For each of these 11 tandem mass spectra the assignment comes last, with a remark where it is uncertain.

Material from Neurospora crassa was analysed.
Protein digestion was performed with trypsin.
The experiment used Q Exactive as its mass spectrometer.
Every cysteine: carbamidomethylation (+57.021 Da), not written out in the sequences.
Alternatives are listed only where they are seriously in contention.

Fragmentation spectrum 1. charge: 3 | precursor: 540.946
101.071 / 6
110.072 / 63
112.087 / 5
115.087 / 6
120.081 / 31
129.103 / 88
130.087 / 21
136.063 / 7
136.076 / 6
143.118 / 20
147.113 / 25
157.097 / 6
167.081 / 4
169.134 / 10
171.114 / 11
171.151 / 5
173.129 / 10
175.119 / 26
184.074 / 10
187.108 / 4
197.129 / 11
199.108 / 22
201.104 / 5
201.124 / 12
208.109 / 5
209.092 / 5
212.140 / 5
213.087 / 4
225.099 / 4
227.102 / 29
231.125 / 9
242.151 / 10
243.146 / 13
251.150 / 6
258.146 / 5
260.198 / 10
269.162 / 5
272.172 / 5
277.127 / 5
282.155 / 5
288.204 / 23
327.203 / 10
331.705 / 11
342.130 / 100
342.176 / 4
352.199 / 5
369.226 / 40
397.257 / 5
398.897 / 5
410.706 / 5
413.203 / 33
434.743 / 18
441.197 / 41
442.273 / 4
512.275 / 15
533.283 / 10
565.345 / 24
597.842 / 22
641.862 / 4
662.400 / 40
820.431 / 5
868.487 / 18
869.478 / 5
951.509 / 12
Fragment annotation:
- 175.119: y1 +R
- 272.172: y2 +P
- 369.226: y3 +P
- 565.345: y5 +PV
- 662.400: y6 +P
- 331.705: y6²⁺
- 242.151: b3 +AGL
- 352.199: y3-NH3
- 868.487: y8-H3PO4
- 434.743: y8-H3PO4²⁺
- 597.842: y11-H3PO4²⁺
- 101.071: a2
- 258.146: int. GLS
- 327.203: int. PTK
- 110.072: imm. H
- 112.087: imm. R-NH3
Hits:
#1 AGLSPTKHS(ph)PPVPPR, 99%
Protein match: Zinc finger PHD-type domain-containing protein (NCU09388, Q7SCV6)
Precursor neutral mass: 1619.816 Da

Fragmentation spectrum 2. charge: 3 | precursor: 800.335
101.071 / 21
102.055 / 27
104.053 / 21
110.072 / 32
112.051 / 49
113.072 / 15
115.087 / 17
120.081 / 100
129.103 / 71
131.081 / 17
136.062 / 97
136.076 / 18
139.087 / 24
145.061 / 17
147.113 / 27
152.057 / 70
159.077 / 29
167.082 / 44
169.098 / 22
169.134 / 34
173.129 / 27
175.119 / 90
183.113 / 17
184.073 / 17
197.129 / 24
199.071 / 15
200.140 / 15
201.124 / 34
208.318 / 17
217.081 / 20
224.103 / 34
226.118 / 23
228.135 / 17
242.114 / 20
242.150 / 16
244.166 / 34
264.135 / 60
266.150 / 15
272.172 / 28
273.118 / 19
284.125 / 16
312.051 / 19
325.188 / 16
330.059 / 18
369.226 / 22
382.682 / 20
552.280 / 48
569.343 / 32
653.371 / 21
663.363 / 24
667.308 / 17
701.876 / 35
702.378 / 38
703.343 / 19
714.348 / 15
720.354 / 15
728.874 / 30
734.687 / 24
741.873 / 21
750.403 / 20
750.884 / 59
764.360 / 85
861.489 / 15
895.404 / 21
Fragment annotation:
- 175.119: y1 +R
- 226.118: y3²⁺ +FE
- 552.280: y4 +T
- 667.308: y5 +D
- 764.360: y6 +P
- 382.682: y6²⁺
- 895.404: y7 +M
- 159.077: b2 +AS
- 242.114: b3-H2O
- 131.081: a2
- 101.071: imm. Q
- 102.055: imm. E
- 104.053: imm. M
- 120.081: imm. F
Hits:
#1 ASTIQS(ph)PVKDTS(ph)EMPDTFER, 35%
#2 ASTIQS(ph)PVKDT(ph)SEMPDTFER, 25%
#3 AST(ph)IQS(ph)PVKDTSEMPDTFER, 10%
#4 ASTIQSPVKDT(ph)S(ph)EMPDTFER, 5%
Localization is not certain.
Precursor neutral mass: 2397.983 Da

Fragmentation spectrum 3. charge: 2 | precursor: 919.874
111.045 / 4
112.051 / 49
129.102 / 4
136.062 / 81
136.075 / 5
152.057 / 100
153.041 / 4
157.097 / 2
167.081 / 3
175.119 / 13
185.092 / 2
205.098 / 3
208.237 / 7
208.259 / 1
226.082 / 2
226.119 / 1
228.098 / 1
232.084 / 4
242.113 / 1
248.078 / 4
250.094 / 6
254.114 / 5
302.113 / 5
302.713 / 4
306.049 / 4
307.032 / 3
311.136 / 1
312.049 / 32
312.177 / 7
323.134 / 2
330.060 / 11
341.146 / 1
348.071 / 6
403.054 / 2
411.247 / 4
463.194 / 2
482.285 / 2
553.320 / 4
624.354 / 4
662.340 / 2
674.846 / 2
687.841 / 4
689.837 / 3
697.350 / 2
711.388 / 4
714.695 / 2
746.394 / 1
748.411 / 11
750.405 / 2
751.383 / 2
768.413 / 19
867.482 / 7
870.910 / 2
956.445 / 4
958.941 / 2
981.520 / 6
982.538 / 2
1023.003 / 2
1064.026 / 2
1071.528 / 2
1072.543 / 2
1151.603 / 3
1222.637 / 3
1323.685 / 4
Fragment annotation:
- 175.119: y1 +R
- 312.177: y2 +H
- 411.247: y3 +V
- 482.285: y4 +A
- 553.320: y5 +A
- 624.354: y6 +A
- 711.388: y7 +S
- 768.413: y8 +G
- 867.482: y9 +V
- 981.520: y10 +N
- 750.405: y8-H2O
- 751.383: y8-NH3
- 1151.603: y12-H3PO4
- 1222.637: y13-H3PO4
- 1323.685: y14-H3PO4
- 662.340: y14-H3PO4²⁺
- 136.075: imm. Y
Hits:
#1 YS(ph)STAS(ph)TNVGSAAAVHR, 35%
#2 YSS(ph)TAS(ph)TNVGSAAAVHR, 30%
#3 YS(ph)STAST(ph)NVGSAAAVHR, 15%
#4 YSS(ph)TAST(ph)NVGSAAAVHR, 10%
Localization is not certain.
Protein match: Rho guanyl nucleotide exchange factor (rgf3, V5IQ08)
Precursor neutral mass: 1837.733 Da

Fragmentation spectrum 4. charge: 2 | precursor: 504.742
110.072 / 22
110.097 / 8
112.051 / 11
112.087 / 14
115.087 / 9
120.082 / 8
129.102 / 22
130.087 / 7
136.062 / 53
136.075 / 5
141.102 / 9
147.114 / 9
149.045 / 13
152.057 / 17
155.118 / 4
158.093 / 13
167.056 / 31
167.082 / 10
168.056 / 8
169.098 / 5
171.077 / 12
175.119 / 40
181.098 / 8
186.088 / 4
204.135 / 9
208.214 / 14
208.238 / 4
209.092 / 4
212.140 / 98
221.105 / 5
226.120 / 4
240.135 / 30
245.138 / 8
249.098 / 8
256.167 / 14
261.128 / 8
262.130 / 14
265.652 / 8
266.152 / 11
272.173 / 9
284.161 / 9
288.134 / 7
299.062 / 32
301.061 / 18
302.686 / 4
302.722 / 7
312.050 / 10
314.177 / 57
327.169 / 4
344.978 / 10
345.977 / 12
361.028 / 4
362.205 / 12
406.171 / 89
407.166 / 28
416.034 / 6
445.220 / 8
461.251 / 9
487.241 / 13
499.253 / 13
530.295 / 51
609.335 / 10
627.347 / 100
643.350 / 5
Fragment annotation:
- 147.114: y1 +K
- 204.135: y2 +G
- 362.205: y4 +SA
- 530.295: y6 +PA
- 265.652: y6²⁺
- 627.347: y7 +P
- 314.177: y7²⁺
- 129.102: y1-H2O
- 130.087: y1-NH3
- 609.335: y7-H2O
- 445.220: y9-H2O²⁺
- 171.077: b2-H3PO4
- 284.161: b3-H3PO4
- 266.152: int. PPA
- 327.169: int. PASA
Hits:
#1 TS(ph)LPPASAGK, 60%
#2 T(ph)SLPPASAGK, 35%
Localization is not certain.
Protein match: Coronin (crn, Q7RXM4)
Precursor neutral mass: 1007.469 Da

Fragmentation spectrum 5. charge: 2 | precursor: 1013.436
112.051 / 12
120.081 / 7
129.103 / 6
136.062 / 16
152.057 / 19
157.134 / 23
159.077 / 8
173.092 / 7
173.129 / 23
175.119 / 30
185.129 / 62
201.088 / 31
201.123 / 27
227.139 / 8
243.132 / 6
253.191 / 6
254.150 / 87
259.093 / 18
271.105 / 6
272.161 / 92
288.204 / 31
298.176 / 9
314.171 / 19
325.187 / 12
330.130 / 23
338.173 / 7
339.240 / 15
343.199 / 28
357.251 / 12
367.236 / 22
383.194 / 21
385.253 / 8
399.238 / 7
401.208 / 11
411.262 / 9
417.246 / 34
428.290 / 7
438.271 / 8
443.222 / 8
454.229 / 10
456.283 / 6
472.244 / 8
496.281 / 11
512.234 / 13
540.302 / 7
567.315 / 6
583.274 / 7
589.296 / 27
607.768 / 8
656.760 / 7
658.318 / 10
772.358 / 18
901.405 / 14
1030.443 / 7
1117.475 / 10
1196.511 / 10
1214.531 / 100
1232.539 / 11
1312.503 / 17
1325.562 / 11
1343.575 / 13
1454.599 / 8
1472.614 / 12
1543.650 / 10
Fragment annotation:
- 175.119: y1 +R
- 288.204: y2 +L
- 417.246: y3 +E
- 589.296: y5 +GD
- 1312.503: y11
- 656.760: y11²⁺
- 185.129: b2 +LA
- 272.161: b3 +S
- 456.283: b5 +LA
- 399.238: y3-H2O
- 658.318: y6-H3PO4
- 772.358: y7-H3PO4
- 901.405: y8-H3PO4
- 1030.443: y9-H3PO4
- 1117.475: y10-H3PO4
- 1214.531: y11-H3PO4
- 607.768: y11-H3PO4²⁺
- 1343.575: y12-H3PO4
- 1472.614: y13-H3PO4
- 1543.650: y14-H3PO4
- 254.150: b3-H2O
- 367.236: b4-H2O
- 438.271: b5-H2O
- 567.315: b6-H2O
- 157.134: a2
- 428.290: a5
- 159.077: int. AS
- 173.092: int. AE-CO
- 173.129: int. SL-CO
- 201.088: int. AE
- 201.123: int. SL
- 259.093: int. EE
- 314.171: int. LAE
- 330.130: int. AEE
- 343.199: int. ASLA
Hits:
#1 LASLAEEPSEENS(ph)GDELR, 99%
Protein match: Telomere silencing protein Zds1 (NCU09860, V5ILL7)
Precursor neutral mass: 2024.857 Da

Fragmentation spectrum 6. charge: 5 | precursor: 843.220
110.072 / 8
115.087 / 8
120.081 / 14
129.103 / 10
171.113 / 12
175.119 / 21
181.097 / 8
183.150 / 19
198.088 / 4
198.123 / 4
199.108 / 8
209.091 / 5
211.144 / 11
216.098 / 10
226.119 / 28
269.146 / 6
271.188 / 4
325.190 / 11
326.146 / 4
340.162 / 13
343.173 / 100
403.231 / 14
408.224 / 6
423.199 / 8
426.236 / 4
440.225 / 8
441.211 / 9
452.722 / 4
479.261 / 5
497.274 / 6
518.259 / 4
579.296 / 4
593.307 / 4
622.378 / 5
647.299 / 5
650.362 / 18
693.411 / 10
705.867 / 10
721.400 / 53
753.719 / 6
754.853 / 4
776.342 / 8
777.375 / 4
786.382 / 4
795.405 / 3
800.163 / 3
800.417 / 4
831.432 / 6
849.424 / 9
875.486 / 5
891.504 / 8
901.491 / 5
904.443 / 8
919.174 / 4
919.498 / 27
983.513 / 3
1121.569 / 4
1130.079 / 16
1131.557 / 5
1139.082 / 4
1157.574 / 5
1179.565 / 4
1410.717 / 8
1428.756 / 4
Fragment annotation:
- 175.119: y1 +R
- 403.231: y3 +LD
- 518.259: y4 +D
- 647.299: y5 +E
- 776.342: y6 +E
- 904.443: y7 +K
- 452.722: y7²⁺
- 754.853: y13²⁺
- 786.382: y21³⁺
- 343.173: b3 +RAD
- 440.225: b4 +P
- 269.146: b5²⁺ +P
- 650.362: b6 +I
- 721.400: b7 +A
- 919.498: b9 +PT
- 1157.574: y10-H3PO4
- 579.296: y10-H3PO4²⁺
- 1410.717: y13-H3PO4
- 705.867: y13-H3PO4²⁺
- 1130.079: y21-H3PO4²⁺
- 326.146: b3-NH3
- 423.199: b4-NH3
- 901.491: b9-H2O
- 891.504: a9
- 171.113: int. VA
- 181.097: int. PT-H2O
- 183.150: int. PI-CO
- 198.088: int. NT-H2O
- 198.123: int. PQ-CO
- 199.108: int. PT
- 211.144: int. PI
- 216.098: int. NT
- 226.119: int. PQ
- 325.190: int. PLN
- 340.162: int. PQN
- 426.236: int. NTPL
- 441.211: int. TPQN
- 497.274: int. PLNTA
- 593.307: int. PISSHA
- 110.072: imm. H
Hits:
#1 RADPPIAPTPQNTPLNTAPISSHAQQPGVAS(ph)IKEEDLDR, 90%
Protein match: Nucleosome assembly protein (naf-1, F5HGC3)
Precursor neutral mass: 4211.064 Da

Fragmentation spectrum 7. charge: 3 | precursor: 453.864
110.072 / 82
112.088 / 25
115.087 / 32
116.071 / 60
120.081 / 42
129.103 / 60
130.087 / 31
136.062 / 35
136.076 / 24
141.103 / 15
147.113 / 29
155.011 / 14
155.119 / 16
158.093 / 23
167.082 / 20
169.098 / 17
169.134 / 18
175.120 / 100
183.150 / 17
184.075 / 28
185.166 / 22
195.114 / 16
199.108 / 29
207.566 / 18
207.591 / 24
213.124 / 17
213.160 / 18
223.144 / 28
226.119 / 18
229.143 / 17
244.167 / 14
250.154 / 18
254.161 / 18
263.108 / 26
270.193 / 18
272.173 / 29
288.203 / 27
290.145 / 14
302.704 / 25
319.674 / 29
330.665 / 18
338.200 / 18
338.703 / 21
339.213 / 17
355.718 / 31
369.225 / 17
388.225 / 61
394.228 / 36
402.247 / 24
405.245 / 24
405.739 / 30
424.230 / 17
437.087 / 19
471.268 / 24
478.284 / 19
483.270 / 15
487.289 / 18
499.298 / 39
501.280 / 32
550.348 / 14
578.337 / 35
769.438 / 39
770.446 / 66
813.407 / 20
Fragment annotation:
- 175.120: y1 +R
- 288.203: y2 +L
- 402.247: y3 +N
- 499.298: y4 +P
- 250.154: y4²⁺
- 158.093: y1-NH3
- 270.193: y2-H2O
- 813.407: y7-H3PO4
- 112.088: imm. R-NH3
Hits:
#1 LSTM(ox)MS(ph)NPNLR, 80%
Precursor neutral mass: 1358.570 Da

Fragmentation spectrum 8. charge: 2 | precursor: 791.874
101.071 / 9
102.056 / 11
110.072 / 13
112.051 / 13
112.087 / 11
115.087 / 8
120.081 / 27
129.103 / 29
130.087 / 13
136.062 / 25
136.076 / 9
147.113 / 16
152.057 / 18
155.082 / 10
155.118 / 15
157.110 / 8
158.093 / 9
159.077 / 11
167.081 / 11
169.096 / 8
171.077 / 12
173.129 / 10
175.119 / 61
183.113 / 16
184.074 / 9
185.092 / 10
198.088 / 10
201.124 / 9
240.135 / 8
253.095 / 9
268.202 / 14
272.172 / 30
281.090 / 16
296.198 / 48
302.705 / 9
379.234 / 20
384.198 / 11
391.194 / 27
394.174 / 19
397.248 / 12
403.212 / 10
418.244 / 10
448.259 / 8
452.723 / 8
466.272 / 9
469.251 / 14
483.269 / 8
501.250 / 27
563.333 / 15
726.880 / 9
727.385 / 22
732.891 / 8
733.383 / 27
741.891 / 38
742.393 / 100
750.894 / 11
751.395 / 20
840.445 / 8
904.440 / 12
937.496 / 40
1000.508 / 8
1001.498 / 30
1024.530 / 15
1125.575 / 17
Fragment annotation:
- 175.119: y1 +R
- 403.212: y3 +PM
- 904.440: y8
- 452.723: y8²⁺
- 1001.498: y9 +P
- 501.250: y9²⁺
- 281.090: b2 +S(ph)L
- 394.174: b3 +L
- 157.110: y1-H2O
- 158.093: y1-NH3
- 840.445: y8-CH4SO
- 937.496: y9-CH4SO
- 469.251: y9-CH4SO²⁺
- 1024.530: y10-CH4SO
- 1125.575: y11-CH4SO
- 183.113: b2-H3PO4
- 296.198: b3-H3PO4
- 397.248: b4-H3PO4
- 253.095: a2
- 112.087: imm. R-NH3
Hits:
#1 S(ph)LLTSPPSGM(ox)LPMR, 95%
Protein match: PUM-HD domain-containing protein (NCU16560, V5IR29)
Precursor neutral mass: 1581.733 Da

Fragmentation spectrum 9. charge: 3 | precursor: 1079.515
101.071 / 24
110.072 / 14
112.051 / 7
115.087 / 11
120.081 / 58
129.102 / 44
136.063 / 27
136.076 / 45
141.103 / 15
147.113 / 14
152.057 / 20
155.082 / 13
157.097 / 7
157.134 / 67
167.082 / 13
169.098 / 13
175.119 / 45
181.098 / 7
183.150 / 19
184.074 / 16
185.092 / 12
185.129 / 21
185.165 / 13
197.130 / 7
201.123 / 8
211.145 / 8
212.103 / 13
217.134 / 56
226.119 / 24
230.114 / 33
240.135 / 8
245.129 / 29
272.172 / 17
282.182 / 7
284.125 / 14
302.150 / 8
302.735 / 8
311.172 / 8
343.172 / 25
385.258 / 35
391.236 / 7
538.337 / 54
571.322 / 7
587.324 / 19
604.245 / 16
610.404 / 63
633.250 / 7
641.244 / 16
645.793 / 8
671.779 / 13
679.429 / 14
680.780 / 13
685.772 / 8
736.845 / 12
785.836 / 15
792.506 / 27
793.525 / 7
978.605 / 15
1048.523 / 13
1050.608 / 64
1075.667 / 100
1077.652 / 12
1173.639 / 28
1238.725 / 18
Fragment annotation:
- 175.119: y1 +R
- 385.258: y3 +PL
- 610.404: y5 +PK
- 1173.639: y10
- 587.324: y10²⁺
- 185.129: b2 +AL
- 282.182: b3 +P
- 679.429: y6-H3PO4
- 792.506: y7-H3PO4
- 978.605: y9-H3PO4
- 1075.667: y10-H3PO4
- 538.337: y10-H3PO4²⁺
- 1238.725: y11-H3PO4
- 157.134: a2
- 157.097: int. PS-CO
- 167.082: int. PS-H2O
- 183.150: int. LP-CO
- 185.092: int. PS
- 201.123: int. VT
- 211.145: int. LP
- 212.103: int. TQ-H2O
- 217.134: int. PF-CO
- 230.114: int. TQ
- 245.129: int. PF
- 302.150: int. PFG
- 343.172: int. DAR
- 633.250: int. PFGSED
- 101.071: imm. Q
- 120.081: imm. F
- 136.076: imm. Y
Hits:
#1 ALPFGSEDARS(ph)PTYVTQYPSVLS(ph)PKPLR, 35%
#2 ALPFGS(ph)EDARSPTYVTQYPSVLS(ph)PKPLR, 30%
#3 ALPFGSEDARSPTYVT(ph)QYPSVLS(ph)PKPLR, 10%
#4 ALPFGSEDARSPT(ph)YVTQYPSVLS(ph)PKPLR, 5%
Localization is not certain.
Protein match: Glycogenin (gnn, V5ILS6)
Precursor neutral mass: 3235.523 Da

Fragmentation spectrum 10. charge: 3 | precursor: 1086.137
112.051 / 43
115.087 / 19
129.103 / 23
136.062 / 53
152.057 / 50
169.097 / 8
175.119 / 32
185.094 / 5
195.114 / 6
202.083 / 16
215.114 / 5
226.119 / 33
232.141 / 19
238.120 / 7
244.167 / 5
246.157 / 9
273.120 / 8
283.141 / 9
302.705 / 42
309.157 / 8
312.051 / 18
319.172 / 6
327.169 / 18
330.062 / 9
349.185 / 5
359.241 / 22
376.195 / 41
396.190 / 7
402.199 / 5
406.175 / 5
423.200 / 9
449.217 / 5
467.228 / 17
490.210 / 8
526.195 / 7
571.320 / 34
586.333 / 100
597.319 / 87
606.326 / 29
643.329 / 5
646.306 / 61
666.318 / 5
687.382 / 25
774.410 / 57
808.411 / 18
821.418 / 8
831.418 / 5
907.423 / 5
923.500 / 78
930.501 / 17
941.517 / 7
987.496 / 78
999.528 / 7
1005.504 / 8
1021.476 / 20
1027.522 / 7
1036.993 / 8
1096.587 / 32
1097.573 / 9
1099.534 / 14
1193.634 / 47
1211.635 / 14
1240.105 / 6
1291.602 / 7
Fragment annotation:
- 175.119: y1 +R
- 232.141: y2 +G
- 319.172: y3 +S
- 376.195: y4 +G
- 586.333: y6 +PI
- 687.382: y7 +T
- 774.410: y8 +S
- 930.501: y10 +GV
- 1291.602: y13 +PPS(ph)
- 646.306: y13²⁺
- 202.083: b2 +SN
- 215.114: y2-NH3
- 999.528: y11-H3PO4
- 1096.587: y12-H3PO4
- 1193.634: y13-H3PO4
- 597.319: y13-H3PO4²⁺
- 169.097: int. AP
- 195.114: int. PP
- 226.119: int. PQ
- 273.120: int. TNG
- 283.141: int. PAN
- 309.157: int. TPQ-H2O
- 327.169: int. TPQ
Hits:
#1 SNTNGS(ph)SNGAAPANGTPQTSAPPS(ph)GVSTPIGSGR, 25%
#2 SNT(ph)NGSSNGAAPANGTPQTSAPPS(ph)GVSTPIGSGR, 20%
#3 SNTNGSS(ph)NGAAPANGTPQTSAPPS(ph)GVSTPIGSGR, 15%
#4 SNTNGSSNGAAPANGT(ph)PQTSAPPS(ph)GVSTPIGSGR, 15%
Localization is not certain.
Precursor neutral mass: 3255.389 Da

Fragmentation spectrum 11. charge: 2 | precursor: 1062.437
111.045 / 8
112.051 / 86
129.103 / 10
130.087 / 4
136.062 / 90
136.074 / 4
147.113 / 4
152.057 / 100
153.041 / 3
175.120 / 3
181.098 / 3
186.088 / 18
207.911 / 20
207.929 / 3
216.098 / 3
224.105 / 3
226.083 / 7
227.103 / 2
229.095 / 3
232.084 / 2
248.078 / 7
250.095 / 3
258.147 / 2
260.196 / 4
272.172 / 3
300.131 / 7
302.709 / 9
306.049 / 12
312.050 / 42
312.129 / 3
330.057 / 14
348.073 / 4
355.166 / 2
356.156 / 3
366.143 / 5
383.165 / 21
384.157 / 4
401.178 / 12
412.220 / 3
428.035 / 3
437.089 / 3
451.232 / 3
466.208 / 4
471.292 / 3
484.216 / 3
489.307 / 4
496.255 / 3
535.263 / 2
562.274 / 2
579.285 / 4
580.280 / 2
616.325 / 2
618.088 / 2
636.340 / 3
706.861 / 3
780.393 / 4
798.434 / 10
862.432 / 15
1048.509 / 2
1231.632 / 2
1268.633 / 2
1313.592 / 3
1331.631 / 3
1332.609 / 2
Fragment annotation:
- 147.113: y1 +K
- 260.196: y2 +I
- 489.307: y4 +TQ
- 636.340: y5 +M(ox)
- 862.432: y7 +PE
- 186.088: b2 +AN
- 300.131: b3 +N
- 401.178: b4 +T
- 129.103: y1-H2O
- 130.087: y1-NH3
- 471.292: y4-H2O
- 798.434: y7-CH4SO
- 1331.631: y12-H3PO4
- 383.165: b4-H2O
- 384.157: b4-NH3
- 496.255: b5-H2O
Hits:
#1 ANNTIT(ph)PSSS(ph)EPEM(ox)TQIK, 60%
#2 ANNTIT(ph)PSS(ph)SEPEM(ox)TQIK, 25%
#3 ANNTIT(ph)PS(ph)SSEPEM(ox)TQIK, 10%
Localization is not certain.
Protein match: DUF914 domain membrane protein (NCU00542, Q7SCI3)
Precursor neutral mass: 2122.859 Da